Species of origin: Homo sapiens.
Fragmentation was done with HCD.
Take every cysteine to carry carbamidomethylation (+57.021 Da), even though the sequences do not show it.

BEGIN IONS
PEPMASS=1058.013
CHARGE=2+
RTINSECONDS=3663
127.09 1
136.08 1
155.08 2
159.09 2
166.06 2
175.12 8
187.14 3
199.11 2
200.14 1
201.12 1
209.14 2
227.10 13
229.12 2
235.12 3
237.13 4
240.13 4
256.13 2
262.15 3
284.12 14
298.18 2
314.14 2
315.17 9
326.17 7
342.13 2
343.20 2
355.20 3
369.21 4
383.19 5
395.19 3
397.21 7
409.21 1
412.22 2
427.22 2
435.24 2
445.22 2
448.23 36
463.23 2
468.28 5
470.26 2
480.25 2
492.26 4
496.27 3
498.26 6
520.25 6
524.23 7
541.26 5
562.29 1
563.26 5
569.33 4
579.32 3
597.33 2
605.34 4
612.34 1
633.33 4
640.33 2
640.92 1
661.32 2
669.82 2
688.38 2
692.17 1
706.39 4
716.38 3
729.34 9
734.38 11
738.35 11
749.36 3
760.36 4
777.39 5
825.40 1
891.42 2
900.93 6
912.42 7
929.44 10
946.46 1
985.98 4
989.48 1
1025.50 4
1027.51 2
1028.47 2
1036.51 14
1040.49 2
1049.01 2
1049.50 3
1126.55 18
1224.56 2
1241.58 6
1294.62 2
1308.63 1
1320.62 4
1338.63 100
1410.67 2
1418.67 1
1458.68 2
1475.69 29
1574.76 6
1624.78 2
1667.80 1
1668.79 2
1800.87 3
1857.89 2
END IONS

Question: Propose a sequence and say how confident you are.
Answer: [+43.0058]-TLGPEVHPDTIYSVDWSR
Chance of being right: 0.99
Other contenders: nothing close

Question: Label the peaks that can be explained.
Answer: y11 at 1338.63 | y3 at 448.23 | y12 at 1475.69 | y9 at 1126.55 | int(GPE) at 284.12 | int(PE) at 227.10 | y12^2 at 738.35 | y16^2 at 929.44 | y12-18^2 at 729.34 | b3 at 315.17 | y1 at 175.12 | int(LGPE) at 397.21 | int(PEV) at 326.17 | y7 at 912.42 | y10 at 1241.58 | y13 at 1574.76 | y15^2 at 900.93 | b7 at 777.39 | b5 at 541.26 | y4 at 563.26 | int(GPEV) at 383.19 | y11-18 at 1320.62 | y17^2 at 985.98 | y8 at 1025.50 | int(VH) at 237.13 | b2-18 at 240.13 | parent-17^2 at 1049.50 | int(HP) at 235.12 | y15 at 1800.87 | y6 at 749.36 | y2 at 262.15 | int(EV) at 229.12 | int(VH-28) at 209.14 | int(PE-28) at 199.11 | b6 at 640.33 | int(PEVH) at 463.23 | y11^2 at 669.82 | y16 at 1857.89 | int(PDTI) at 427.22 | immonium W at 159.09 | int(GP) at 155.08 | int(PDT) at 314.14 | y10-17 at 1224.56 | b15 isotope at 1668.79 | y12-17 at 1458.68 | b4 at 412.22 | parent-18^2 at 1049.01 | y11-17^2 at 661.32 | int(GP-28) at 127.09 | b15 at 1667.80 | a6 at 612.34 | int(EV-28) at 201.12 | immonium Y at 136.08 | b9 at 989.48 | b15-18^2 at 825.40

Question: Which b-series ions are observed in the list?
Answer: b3, b4, b5, b6, b7, b9 and b15.

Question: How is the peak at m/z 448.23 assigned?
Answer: The m/z 448.23 peak is y3, meaning the last 3 residues (WSR), charge 1+.

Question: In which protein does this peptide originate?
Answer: Coronin-1A (CORO1A, P31146), residues 169 to 186.

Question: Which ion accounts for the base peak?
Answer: Ion: y11. m/z: 1338.63. Corresponds to the last 11 residues (PDTIYSVDWSR), charge 1+.